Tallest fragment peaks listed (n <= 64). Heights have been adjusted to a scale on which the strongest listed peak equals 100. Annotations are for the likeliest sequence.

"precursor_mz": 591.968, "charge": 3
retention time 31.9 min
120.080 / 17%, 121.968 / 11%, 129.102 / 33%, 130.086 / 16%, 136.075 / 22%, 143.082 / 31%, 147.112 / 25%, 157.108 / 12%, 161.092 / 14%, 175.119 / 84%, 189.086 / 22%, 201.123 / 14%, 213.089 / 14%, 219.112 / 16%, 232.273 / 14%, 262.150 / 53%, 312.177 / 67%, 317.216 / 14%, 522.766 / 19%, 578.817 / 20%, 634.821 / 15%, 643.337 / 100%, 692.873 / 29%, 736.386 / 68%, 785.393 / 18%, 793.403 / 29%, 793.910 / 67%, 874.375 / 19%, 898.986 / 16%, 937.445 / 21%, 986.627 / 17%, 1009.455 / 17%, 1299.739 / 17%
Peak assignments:
m/z 175.12: y1
m/z 312.18: y2
m/z 578.82: y9 2+
m/z 643.34: y10 2+
m/z 692.87: y11 2+
m/z 736.39: y12 2+
m/z 793.40: y13 2+
m/z 189.09: b2
m/z 157.11: y1-H2O
m/z 634.82: y10-NH3 2+
m/z 161.09: a2
m/z 219.11: FA internal
m/z 120.08: immonium F
Best candidate: STNSVELFAERVEHR, 99%
Monoisotopic mass: 1772.8806 Da
Cleavages seen: 7 of 14
From protein: 40S ribosomal protein S3 (PF3D7_1465900, Q8IKH8)
Stretches of unproven order: S1-T2, L7-E13

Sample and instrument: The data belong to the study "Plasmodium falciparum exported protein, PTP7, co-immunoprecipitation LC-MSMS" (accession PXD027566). Species: Plasmodium falciparum 3D7. Trophozoite-infected RBCs lysed in 1% Triton X-100; GFP-Trap pull-down; on-bead elution with formic acid/trifluoroethanol, TCEP reduction, trypsin digestion; ESI LC-MS/MS on Q Exactive HF. Sample conditions: material: infected red blood cells, mid-trophozoite stage; genotype: PTP7-GFP endogenous tag; treatment: GFP-Trap pull-down of PTP7-GFP; time: mid-trophozoite stage; medium: RPMI 1640 with human serum and AlbuMAX II, human red blood cells; extract: co-immunoprecipitation eluate (GFP-Trap). The enzyme used for digestion was trypsin. Measurements were performed with Q Exactive HF as the instrument.